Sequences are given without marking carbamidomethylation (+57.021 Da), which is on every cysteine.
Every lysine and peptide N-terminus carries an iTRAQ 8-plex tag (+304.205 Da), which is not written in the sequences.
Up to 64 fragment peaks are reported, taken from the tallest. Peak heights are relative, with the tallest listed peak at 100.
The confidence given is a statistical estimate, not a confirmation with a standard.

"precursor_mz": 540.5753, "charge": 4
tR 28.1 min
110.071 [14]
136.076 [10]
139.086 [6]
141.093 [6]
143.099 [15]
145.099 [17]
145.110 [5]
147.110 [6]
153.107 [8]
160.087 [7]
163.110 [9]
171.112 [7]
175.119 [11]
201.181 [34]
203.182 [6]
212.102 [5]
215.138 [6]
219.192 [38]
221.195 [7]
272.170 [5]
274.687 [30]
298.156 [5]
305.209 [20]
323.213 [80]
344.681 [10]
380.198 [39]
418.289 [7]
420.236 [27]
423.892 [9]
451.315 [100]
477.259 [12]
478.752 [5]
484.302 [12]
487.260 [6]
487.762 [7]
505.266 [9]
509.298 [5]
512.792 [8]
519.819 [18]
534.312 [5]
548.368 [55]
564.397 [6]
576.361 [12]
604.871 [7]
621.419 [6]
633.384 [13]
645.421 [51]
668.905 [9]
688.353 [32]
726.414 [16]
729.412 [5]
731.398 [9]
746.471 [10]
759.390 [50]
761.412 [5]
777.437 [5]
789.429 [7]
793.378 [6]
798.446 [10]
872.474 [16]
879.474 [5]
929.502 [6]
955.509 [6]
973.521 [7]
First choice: TKEALGGADSGLK
Chance of being right: 0.99
Close rivals: -
Chemical formula: C73[13C]21H163N24[15N]3O29
Precursor mass error: -0.2 ppm
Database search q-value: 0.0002
Precursor neutral mass: 2158.272 Da
Labelled peaks: 305.209: whole tag | 451.315: y1 | 484.302: b3++ | 519.819: b4++ | 564.397: y2 | 576.361: b5++ | 604.871: b6++ | 621.419: y3 | 633.384: b7++ | 668.905: b8++ | 726.414: b9++ | 761.412: b10-NH3++ | 789.429: b11-H2O++ | 798.446: b11++
Looks chimeric with: DGPNALTPPK (3+), giving 477.259: b2 | 548.368: y2 | 645.421: y3 | 688.353: b4 | 759.390: b5 | 872.474: b6 | 973.521: b7

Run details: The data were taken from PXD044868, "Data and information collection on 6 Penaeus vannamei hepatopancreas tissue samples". The sample under study is from Penaeus vannamei. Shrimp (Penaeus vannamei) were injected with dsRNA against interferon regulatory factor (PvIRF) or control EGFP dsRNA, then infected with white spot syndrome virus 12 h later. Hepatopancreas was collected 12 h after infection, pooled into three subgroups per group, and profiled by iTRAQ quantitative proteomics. Conditions of this sample: material: hepatopancreas; treatment: white spot syndrome virus infection; time: 12 h post infection. For digestion, trypsin was used. Mass spectrometer: Q Exactive HF.